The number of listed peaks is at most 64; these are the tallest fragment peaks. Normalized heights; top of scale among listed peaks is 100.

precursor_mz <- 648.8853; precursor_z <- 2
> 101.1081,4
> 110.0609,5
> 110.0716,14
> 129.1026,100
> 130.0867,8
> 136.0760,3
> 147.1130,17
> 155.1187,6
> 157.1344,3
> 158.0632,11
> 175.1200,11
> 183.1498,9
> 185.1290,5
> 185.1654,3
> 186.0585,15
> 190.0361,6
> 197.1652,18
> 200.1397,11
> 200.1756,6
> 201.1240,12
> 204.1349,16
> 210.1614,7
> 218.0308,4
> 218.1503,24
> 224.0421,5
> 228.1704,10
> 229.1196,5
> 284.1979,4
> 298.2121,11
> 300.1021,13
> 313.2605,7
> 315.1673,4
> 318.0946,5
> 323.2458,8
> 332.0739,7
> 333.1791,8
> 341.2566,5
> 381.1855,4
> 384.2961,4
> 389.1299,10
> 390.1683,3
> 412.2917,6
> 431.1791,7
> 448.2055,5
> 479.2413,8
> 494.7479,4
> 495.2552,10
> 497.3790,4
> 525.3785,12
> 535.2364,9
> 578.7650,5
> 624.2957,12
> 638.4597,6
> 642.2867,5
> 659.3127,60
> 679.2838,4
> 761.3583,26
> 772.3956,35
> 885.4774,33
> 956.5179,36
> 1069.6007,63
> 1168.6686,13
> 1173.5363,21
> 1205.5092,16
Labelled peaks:
175.1200	y1
659.3127	y6
772.3956	y7
885.4774	y8
956.5179	y9
1069.6007	y10
1168.6686	y11
228.1704	b2
341.2566	b3
412.2917	b4
525.3785	b5
638.4597	b6
642.2867	y6-NH3
210.1614	b2-H2O
323.2458	b3-H2O
101.1081	a1
200.1756	a2
313.2605	a3
384.2961	a4
497.3790	a5
284.1979	int. VLA
298.2121	int. LAI
ID: KVLAIIPSNGER (99%)
PTMs: none
Elemental formula: C57H101N17O17
Monoisotopic mass: 1295.7561 Da
Intensity explained: 42%
Bonds covered: 7 of 11
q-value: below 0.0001
Species: Bacillus subtilis

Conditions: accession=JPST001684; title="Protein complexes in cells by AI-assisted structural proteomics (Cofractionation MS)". Sampled organism(s): Bacillus subtilis subsp. subtilis str. 168. Recorded for this sample: strain: 168. The proteins were cleaved with trypsin. The spectra were recorded on Q Exactive.